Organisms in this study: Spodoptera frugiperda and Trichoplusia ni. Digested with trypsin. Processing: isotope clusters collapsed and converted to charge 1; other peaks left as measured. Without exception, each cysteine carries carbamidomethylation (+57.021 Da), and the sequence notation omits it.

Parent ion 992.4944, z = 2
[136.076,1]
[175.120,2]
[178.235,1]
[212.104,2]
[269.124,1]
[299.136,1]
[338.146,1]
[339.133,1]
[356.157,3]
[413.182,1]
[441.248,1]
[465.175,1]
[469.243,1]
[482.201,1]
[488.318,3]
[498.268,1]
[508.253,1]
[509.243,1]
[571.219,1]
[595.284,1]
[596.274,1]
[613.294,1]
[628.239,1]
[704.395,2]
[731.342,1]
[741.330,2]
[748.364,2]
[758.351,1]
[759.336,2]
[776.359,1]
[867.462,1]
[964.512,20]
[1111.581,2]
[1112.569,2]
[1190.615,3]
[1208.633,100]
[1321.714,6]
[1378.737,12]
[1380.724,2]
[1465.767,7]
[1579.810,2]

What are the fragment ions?
| m/z | ion |
|---|---|
| 175.12 | y1 +R |
| 488.32 | y4 +SLI |
| 704.40 | y6 +SE |
| 867.46 | y7 +Y |
| 964.51 | y8 +P |
| 1111.58 | y9 +F |
| 1208.63 | y10 +P |
| 1321.71 | y11 +L |
| 1378.74 | y12 +G |
| 1465.77 | y13 +S |
| 1579.81 | y14 +N |
| 776.36 | b8 |
| 1190.62 | y10-H2O |
| 758.35 | b8-H2O |
| 759.34 | b8-NH3 |
| 748.36 | a8 |
| 212.10 | int(PN) |
| 269.12 | int(GPN) |
| 299.14 | int(PNS) |
| 356.16 | int(SGPN) |
| 469.24 | int(PNSGL) |
| 136.08 | Imm-Y |

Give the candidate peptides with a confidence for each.
1) YSGPNSGLPFPYSESLIR [0.99]

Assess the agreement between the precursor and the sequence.
theoretical_mz=992.4942; error=+0.2 ppm.

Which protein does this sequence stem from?
Digestive cysteine proteinase 2 (LOC113494464, A0A7E5VJZ2, Trichoplusia ni), residues 312 to 329.